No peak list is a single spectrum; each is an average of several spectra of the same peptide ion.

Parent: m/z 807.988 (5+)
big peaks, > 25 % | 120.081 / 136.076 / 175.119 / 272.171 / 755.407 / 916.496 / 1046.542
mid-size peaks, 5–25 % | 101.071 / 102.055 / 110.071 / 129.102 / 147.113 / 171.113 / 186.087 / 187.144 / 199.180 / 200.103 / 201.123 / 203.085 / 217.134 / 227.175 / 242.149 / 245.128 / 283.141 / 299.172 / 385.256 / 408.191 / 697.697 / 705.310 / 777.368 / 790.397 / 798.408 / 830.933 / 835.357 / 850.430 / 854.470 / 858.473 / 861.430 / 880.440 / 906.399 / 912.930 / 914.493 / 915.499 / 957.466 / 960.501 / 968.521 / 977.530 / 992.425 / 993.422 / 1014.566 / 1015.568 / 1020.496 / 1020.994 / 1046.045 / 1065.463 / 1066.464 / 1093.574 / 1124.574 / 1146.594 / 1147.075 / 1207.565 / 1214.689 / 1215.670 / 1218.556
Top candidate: YPTAGSSSASEAQPFYVN(+0.98)SPYGITLAHNGNLTNAHELR (confidence 30%); YPTAGSSSASEAQPFYVNSPYGITLAHN(+0.98)GNLTNAHELR (confidence 30%)
Too few site-determining ions to place the modification firmly.
Identified fragments, assuming the first:
y1	175.119
y10	1124.574
y15^2+	830.933
y19^2+	1046.045
y19^3+	697.697
y21^2+	1147.075
immonium Q	101.071
immonium E	102.055
immonium H	110.071
immonium F	120.081
immonium Y	136.076
y19^2+ 13C	1046.542

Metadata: Taxon: Escherichia coli. The peptide ions were fragmented by HCD.